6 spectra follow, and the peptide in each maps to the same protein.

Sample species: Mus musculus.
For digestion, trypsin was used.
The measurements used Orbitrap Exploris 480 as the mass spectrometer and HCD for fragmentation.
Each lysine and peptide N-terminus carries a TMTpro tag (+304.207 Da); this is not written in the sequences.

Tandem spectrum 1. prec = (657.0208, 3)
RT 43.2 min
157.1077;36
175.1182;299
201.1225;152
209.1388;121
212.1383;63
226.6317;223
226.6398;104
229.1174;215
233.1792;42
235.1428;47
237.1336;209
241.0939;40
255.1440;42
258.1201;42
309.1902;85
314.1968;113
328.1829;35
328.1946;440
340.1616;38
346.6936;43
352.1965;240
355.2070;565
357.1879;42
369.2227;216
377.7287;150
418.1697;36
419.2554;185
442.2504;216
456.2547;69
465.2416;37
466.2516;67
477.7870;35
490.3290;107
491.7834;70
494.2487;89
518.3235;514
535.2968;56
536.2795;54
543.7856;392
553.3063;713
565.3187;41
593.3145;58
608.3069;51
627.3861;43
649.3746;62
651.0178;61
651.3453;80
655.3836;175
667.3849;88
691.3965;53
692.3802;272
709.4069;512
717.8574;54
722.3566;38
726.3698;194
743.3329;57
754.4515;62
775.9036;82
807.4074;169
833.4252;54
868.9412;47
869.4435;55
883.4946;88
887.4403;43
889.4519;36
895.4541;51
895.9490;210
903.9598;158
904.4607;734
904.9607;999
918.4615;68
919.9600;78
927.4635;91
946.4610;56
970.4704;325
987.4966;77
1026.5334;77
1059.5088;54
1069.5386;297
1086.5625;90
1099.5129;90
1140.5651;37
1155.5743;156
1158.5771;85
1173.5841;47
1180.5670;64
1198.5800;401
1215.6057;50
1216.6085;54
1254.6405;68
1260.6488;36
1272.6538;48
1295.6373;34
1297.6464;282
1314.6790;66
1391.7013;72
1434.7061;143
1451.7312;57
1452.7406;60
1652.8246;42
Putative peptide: NVHVEVYDRPSPPR
Conf.: 0.99
Marked peaks:
y1-H2O: 157.1077
y1: 175.1182
internal-VE-CO: 201.1225
internal-VH-CO: 209.1388
internal-VE: 229.1174
internal-VH: 237.1336
y2-NH3: 255.1440
internal-VEV: 328.1829
b3^2: 328.1946
y6-NH3^2: 346.6936
y3-NH3: 352.1965
y6^2: 355.2070
y3: 369.2227
b4^2: 377.7287
b1: 419.2554
b5^2: 442.2504
y4: 456.2547
internal-VHVE: 465.2416
a2: 490.3290
b6^2: 491.7834
y8^2: 494.2487
b2: 518.3235
y5-H2O: 535.2968
y5-NH3: 536.2795
y9^2: 543.7856
y5: 553.3063
y10^2: 608.3069
a3: 627.3861
precursor-H2O^3: 651.0178
precursor-NH3^3: 651.3453
b3: 655.3836
y6-H2O: 691.3965
y6-NH3: 692.3802
y6: 709.4069
y12-NH3^2: 717.8574
y12^2: 726.3698
b4: 754.4515
y13^2: 775.9036
y7-NH3: 807.4074
b5: 883.4946
b13-NH3^2: 889.4519
y8-NH3: 970.4704
y8: 987.4966
y9-NH3: 1069.5386
y9: 1086.5625
y10-NH3: 1198.5800
y10: 1215.6057
y10 M+1: 1216.6085
b8: 1260.6488
y11-NH3: 1297.6464
y11: 1314.6790
y12-NH3: 1434.7061
y12: 1451.7312
y12 M+1: 1452.7406

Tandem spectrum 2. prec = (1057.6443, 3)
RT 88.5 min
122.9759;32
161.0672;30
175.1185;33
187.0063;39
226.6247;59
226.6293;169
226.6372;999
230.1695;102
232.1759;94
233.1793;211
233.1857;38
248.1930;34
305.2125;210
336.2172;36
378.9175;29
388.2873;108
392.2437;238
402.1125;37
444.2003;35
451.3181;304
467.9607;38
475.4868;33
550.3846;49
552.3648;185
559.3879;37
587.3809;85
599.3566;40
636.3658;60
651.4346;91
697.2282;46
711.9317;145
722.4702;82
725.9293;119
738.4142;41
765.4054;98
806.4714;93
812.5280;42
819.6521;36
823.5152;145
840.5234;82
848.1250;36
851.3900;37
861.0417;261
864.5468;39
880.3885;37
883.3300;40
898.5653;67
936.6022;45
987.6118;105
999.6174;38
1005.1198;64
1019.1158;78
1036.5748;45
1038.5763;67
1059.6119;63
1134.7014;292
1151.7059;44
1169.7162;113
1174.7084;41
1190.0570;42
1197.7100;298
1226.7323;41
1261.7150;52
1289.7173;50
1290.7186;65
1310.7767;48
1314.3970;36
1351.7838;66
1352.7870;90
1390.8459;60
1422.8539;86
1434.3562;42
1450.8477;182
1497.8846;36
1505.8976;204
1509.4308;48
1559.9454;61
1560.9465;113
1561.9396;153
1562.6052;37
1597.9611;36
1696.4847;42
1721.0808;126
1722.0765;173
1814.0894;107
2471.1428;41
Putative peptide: SPFEKPGVPGKPTITAVTK
Conf.: 0.99
Marked peaks:
cleaved tag: 305.2125
b1: 392.2437
y1: 451.3181
y2: 552.3648
internal-KPG: 587.3809
b5^2: 599.3566
b3: 636.3658
y3: 651.4346
y4: 722.4702
b8^2: 725.9293
b4: 765.4054
internal-PFEK: 806.4714
y5: 823.5152
internal-PGVPGK: 840.5234
y11^2: 861.0417
internal-PGKPTI: 898.5653
y6: 936.6022
y14^2: 987.6118
b11^2: 1019.1158
y8: 1134.7014
a5: 1169.7162
b14^2: 1174.7084
b5: 1197.7100
b7: 1351.7838
b7 M+1: 1352.7870
a8: 1422.8539
b8: 1450.8477
y11: 1721.0808
y11 M+1: 1722.0765

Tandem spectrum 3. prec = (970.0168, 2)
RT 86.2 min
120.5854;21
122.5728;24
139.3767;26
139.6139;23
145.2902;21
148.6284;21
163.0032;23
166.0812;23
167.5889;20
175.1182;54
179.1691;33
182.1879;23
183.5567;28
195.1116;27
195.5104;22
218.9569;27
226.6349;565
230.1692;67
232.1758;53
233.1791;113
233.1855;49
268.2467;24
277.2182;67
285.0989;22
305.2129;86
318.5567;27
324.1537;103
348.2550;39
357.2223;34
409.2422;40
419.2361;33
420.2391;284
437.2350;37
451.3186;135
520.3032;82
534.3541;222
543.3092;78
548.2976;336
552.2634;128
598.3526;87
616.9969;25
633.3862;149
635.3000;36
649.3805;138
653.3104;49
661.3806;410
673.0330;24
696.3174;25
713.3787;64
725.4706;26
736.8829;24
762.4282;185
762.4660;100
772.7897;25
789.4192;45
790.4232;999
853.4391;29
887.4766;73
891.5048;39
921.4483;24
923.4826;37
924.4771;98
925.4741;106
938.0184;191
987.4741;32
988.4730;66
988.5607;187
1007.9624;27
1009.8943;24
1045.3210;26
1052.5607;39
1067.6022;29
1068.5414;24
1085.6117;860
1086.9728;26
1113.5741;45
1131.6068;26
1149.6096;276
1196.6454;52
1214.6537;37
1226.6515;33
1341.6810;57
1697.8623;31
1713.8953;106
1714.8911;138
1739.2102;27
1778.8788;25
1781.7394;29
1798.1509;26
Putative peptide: DQLEPPEIDM[Oxidation]K
Conf.: 0.99
Marked peaks:
cleaved tag: 305.2129
internal-EPP: 324.1537
b1: 420.2391
internal-LEPP: 437.2350
y1: 451.3186
a2: 520.3032
y2-CH4SO: 534.3541
b2: 548.2976
internal-PPEID: 552.2634
y2: 598.3526
a3: 633.3862
y3-CH4SO: 649.3805
b3: 661.3806
y3: 713.3787
a4: 762.4282
y4-CH4SO: 762.4660
b4: 790.4232
b5: 887.4766
y5-CH4SO: 891.5048
precursor-CH4SO^2: 938.0184
y6-CH4SO: 988.5607
y6: 1052.5607
y7-CH4SO: 1085.6117
b7: 1113.5741
y7-H2O: 1131.6068
y7: 1149.6096
y8-CH4SO: 1214.6537
b8: 1226.6515
b9: 1341.6810

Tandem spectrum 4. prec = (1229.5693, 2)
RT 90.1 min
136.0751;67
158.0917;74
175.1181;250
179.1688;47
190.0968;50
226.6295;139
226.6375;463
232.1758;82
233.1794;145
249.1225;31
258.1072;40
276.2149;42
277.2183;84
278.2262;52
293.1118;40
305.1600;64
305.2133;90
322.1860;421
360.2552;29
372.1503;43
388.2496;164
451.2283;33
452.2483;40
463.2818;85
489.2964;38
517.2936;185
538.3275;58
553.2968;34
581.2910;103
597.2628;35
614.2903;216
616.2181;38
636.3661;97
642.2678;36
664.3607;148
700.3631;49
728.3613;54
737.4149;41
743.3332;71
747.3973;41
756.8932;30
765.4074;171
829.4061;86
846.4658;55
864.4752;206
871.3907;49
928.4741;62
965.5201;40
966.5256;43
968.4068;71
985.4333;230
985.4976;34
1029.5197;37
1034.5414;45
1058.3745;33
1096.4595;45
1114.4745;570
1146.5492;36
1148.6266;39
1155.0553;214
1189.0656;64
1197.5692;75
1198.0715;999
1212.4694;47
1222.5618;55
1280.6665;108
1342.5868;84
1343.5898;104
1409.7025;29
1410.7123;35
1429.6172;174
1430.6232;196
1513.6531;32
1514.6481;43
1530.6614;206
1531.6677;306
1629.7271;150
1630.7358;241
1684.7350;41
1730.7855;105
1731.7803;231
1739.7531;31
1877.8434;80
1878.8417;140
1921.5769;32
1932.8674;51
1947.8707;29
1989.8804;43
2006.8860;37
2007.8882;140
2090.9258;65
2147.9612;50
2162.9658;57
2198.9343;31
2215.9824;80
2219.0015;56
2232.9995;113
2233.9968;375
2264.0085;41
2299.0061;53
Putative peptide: M[Oxidation]EFTVTSLDENQEYEFR
Conf.: 0.99
Marked peaks:
immonium Y: 136.0751
y1-NH3: 158.0917
y1: 175.1181
y2-NH3: 305.1600
cleaved tag: 305.2133
y2: 322.1860
internal-ENQ: 372.1503
y3: 451.2283
b1: 452.2483
b2-CH4SO: 517.2936
a2: 553.2968
b2: 581.2910
y4-NH3: 597.2628
y4: 614.2903
b3-CH4SO: 664.3607
a3: 700.3631
b3: 728.3613
y5: 743.3332
b4-CH4SO: 765.4074
b4: 829.4061
b5-CH4SO: 864.4752
y6: 871.3907
b5: 928.4741
b6-CH4SO: 965.5201
b6-CH4SO M+1: 966.5256
y7-NH3: 968.4068
y7: 985.4333
b6: 1029.5197
y8-H2O: 1096.4595
y8: 1114.4745
precursor-CH4SO^2: 1197.5692
y9-NH3: 1212.4694
b9-CH4SO: 1280.6665
y10: 1342.5868
y10 M+1: 1343.5898
b10-CH4SO: 1409.7025
b10-CH4SO M+1: 1410.7123
y11: 1429.6172
y11 M+1: 1430.6232
y12: 1530.6614
y12 M+1: 1531.6677
y13: 1629.7271
y13 M+1: 1630.7358
y14: 1730.7855
y15: 1877.8434
y15 M+1: 1878.8417
y16: 2006.8860

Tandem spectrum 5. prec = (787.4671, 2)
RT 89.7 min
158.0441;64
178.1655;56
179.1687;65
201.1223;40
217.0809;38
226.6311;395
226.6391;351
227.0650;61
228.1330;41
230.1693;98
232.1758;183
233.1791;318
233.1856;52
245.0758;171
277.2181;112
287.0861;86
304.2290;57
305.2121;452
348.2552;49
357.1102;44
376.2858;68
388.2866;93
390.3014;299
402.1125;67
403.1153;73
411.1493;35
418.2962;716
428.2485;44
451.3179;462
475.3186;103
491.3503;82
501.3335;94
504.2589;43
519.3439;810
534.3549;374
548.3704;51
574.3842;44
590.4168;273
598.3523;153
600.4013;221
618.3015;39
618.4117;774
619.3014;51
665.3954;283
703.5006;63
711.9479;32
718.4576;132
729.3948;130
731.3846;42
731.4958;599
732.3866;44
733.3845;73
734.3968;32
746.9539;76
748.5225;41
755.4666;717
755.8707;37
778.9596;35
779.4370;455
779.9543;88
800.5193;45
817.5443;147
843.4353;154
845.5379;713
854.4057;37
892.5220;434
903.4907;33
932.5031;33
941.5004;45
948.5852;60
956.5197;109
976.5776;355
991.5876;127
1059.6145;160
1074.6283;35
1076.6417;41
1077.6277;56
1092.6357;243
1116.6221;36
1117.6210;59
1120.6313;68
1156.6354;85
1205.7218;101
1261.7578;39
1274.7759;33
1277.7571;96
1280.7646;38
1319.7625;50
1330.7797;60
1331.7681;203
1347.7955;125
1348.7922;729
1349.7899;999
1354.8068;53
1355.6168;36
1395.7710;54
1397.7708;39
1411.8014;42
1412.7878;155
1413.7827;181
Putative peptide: LTVLNMM[Oxidation]K
Conf.: 0.99
Marked peaks:
cleaved tag: 305.2121
a1: 390.3014
b1: 418.2962
internal-TVLN: 428.2485
y1: 451.3179
a2: 491.3503
b2-H2O: 501.3335
b2: 519.3439
y2-CH4SO: 534.3549
a3: 590.4168
y2: 598.3523
b3-H2O: 600.4013
b3: 618.4117
y3-CH4SO: 665.3954
a4: 703.5006
y3: 729.3948
b4: 731.4958
precursor-CH4SO^2: 755.4666
precursor-NH3^2: 778.9596
y4-CH4SO: 779.4370
a5: 817.5443
y4: 843.4353
b5: 845.5379
y5-CH4SO: 892.5220
a6: 948.5852
y5: 956.5197
b6: 976.5776
y6-CH4SO: 991.5876
b7-CH4SO: 1059.6145
y7-CH4SO: 1092.6357
y7: 1156.6354

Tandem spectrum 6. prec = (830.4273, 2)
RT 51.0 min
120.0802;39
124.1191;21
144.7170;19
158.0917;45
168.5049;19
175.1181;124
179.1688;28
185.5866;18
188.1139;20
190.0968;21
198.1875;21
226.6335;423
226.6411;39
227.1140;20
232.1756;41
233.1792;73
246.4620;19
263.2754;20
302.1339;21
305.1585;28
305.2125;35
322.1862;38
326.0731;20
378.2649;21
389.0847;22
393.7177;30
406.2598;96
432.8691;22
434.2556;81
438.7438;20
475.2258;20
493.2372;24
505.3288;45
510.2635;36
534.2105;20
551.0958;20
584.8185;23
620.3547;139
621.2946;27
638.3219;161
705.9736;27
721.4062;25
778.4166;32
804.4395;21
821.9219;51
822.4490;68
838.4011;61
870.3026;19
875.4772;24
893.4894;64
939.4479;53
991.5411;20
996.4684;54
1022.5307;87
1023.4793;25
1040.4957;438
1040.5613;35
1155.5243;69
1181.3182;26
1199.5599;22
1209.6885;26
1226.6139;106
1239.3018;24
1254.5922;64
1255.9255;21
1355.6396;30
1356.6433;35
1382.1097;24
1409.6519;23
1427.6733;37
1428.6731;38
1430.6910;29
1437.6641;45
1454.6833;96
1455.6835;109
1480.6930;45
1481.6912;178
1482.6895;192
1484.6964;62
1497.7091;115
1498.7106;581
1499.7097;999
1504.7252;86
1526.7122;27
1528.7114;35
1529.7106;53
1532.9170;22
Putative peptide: TVDTTAEQTSFR
Conf.: 0.99
Marked peaks:
immonium F: 120.0802
y1-NH3: 158.0917
y1: 175.1181
internal-TAE: 302.1339
y2-NH3: 305.1585
cleaved tag: 305.2125
y2: 322.1862
a1: 378.2649
b1: 406.2598
y4-NH3: 493.2372
b2: 505.3288
y4: 510.2635
b3: 620.3547
y5-NH3: 621.2946
y5: 638.3219
b4: 721.4062
b5-H2O: 804.4395
b5: 822.4490
y7: 838.4011
b6-H2O: 875.4772
b6: 893.4894
y8: 939.4479
b7: 1022.5307
y9: 1040.4957
y10: 1155.5243
y11: 1254.5922

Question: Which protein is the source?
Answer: Titin (Ttn, A2ASS6).